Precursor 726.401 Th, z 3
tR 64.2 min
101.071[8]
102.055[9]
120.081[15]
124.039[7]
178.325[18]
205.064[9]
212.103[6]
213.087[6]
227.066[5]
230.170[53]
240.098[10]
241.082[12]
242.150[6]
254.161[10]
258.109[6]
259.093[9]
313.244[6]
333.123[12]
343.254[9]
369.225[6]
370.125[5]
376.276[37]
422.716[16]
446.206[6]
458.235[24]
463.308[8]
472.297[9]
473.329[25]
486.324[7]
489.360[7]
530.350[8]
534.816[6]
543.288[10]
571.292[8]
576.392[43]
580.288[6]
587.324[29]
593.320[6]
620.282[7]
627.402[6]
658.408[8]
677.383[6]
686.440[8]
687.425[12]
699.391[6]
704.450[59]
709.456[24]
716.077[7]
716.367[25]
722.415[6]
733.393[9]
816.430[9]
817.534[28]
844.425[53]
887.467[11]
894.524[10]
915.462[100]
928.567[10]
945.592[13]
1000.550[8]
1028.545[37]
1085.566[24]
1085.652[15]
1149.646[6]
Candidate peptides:
1. (tmt)-IEDEQALGM(ox)QLQK(lac)K(tmt), moderate, 75%
2. other, very low, 25%
Observed mass: 2176.181 Da
Identified fragments:
101.071[8] = immonium Q
102.055[9] = immonium E
120.081[15] = unknown
124.039[7] = unknown
178.325[18] = unknown
205.064[9] = internal GM(ox)
212.103[6] = unknown
213.087[6] = unknown
227.066[5] = unknown
230.170[53] = tag ion
240.098[10] = internal EQ-H2O
241.082[12] = unknown
242.150[6] = internal QL
254.161[10] = unknown
258.109[6] = internal EQ
259.093[9] = unknown
313.244[6] = unknown
333.123[12] = internal GM(ox)Q
343.254[9] = b1
369.225[6] = unknown
370.125[5] = unknown
376.276[37] = y1
422.716[16] = unknown
446.206[6] = internal LGM(ox)Q
458.235[24] = unknown
463.308[8] = unknown
472.297[9] = b2
473.329[25] = unknown
486.324[7] = unknown
489.360[7] = unknown
530.350[8] = unknown
534.816[6] = unknown
543.288[10] = unknown
571.292[8] = unknown
576.392[43] = y2
580.288[6] = unknown
587.324[29] = b3
593.320[6] = unknown
620.282[7] = unknown
627.402[6] = unknown
658.408[8] = unknown
677.383[6] = unknown
686.440[8] = y3-H2O
687.425[12] = y3-NH3
699.391[6] = unknown
704.450[59] = y3
709.456[24] = unknown
716.077[7] = unknown
716.367[25] = b4
722.415[6] = unknown
733.393[9] = unknown
816.430[9] = a5
817.534[28] = y4
844.425[53] = b5
887.467[11] = a6
894.524[10] = unknown
915.462[100] = b6
928.567[10] = y5-NH3
945.592[13] = y5
1000.550[8] = a7
1028.545[37] = b7
1085.566[24] = b8
1085.652[15] = y7-CH4SO
1149.646[6] = y7

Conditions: The sample material stems from Mus musculus. The sample: strain: C57BL/6J; material: quadriceps muscle; extract: TiO2 phosphopeptide enrichment (acetyl-lysine flow-through); sex: male; mixed groups: young, aged, aged + Corylin, pooled reference. Protease: trypsin. Measurements were performed with Orbitrap Fusion Lumos as the instrument.